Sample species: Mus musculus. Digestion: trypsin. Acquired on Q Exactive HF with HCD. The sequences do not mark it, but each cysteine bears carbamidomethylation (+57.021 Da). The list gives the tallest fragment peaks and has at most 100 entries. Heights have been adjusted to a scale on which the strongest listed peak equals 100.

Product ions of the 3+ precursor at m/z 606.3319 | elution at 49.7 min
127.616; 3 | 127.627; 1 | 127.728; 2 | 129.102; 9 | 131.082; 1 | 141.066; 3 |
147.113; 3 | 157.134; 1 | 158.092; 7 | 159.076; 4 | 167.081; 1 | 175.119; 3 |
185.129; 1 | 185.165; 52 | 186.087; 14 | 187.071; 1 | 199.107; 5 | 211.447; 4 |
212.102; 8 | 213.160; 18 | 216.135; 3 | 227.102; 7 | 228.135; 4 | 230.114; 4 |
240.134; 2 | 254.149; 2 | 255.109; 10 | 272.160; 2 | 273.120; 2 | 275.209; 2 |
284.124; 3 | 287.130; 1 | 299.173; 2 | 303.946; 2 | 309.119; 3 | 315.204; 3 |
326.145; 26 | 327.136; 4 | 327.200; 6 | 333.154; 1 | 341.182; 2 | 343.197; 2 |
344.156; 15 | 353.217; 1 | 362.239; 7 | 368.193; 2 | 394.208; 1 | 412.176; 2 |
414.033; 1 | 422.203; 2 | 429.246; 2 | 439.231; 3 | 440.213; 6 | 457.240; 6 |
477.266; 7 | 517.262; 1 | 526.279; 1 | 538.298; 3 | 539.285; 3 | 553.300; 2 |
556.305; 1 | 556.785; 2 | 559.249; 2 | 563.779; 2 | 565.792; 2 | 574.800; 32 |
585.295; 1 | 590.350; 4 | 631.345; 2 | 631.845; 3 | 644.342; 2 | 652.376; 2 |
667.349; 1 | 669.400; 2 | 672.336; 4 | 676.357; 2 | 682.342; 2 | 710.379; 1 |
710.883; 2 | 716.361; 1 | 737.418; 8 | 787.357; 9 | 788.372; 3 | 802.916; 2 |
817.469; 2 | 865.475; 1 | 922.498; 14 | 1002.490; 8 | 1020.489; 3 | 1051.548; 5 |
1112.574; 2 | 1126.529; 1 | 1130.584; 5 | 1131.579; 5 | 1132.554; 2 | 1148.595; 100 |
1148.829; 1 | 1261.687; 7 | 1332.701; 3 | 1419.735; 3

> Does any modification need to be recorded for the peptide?
No, there is none to report.

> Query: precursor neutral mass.
1815.974 Da, calculated as (m/z − 1.00728) × 3.

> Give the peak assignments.
129.102: y1-H2O
131.082: int AS-CO
141.066: int AS-H2O
147.113: y1
157.134: int AI-CO
158.092: int NA-CO
159.076: int AS
185.129: int AI
185.165: a2
186.087: int NA
187.071: int EG
199.107: int PE-CO
212.102: int ASA-H2O
213.160: b2
216.135: int SK
227.102: int PE
228.135: int LN
230.114: int ASA
254.149: int SAI-H2O
255.109: int NAS-H2O
272.160: int SAI
273.120: int NAS
275.209: y2
284.124: int PEG
299.173: int LNA
327.200: b3
333.154: int GQF
343.197: int ASAI
344.156: int NASA
362.239: y3
477.266: y4
517.262: y9-H2O^2
526.279: y9^2
538.298: b6-H2O
539.285: b6-NH3
556.305: b6
559.249: int PEGQF
565.792: y10-H2O^2
574.800: y10^2
590.350: y5
631.345: y11^2
631.845: y11^2 13C
652.376: b7-NH3
669.400: b7
672.336: int PEGQFI
710.379: y13^2
710.883: y13^2 13C
737.418: y6
802.916: y15^2
865.475: y7
922.498: y8
1051.548: y9
1130.584: y10-H2O
1131.579: y10-NH3
1148.595: y10
1261.687: y11
1332.701: y12
1419.735: y13

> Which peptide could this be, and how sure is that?
VLNASAIPEGQFIDSKK - 0.99

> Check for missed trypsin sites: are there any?
1, located after K16.